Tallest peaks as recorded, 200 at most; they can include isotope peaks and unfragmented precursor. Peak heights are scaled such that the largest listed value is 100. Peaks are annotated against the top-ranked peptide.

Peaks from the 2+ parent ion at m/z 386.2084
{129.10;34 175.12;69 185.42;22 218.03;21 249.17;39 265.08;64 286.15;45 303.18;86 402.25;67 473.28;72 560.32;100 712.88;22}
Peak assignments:
- y1, 175.12
- y2-NH3, 286.15
- y2, 303.18
- y3, 402.25
- y4, 473.28
- y5, 560.32
Best match: NPSAVQR
ID confidence: 99%
Mods: none; Molecular formula: C31H54N12O11; Bonds covered: 5 of 6; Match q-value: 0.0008

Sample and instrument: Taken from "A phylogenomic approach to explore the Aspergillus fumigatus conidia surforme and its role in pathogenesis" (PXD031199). Conditions of this sample: material: conidial surface peptides (trypsin shaving); medium: potato dextrose agar. Protein digestion was performed with trypsin. MS/MS acquired on Q Exactive HF.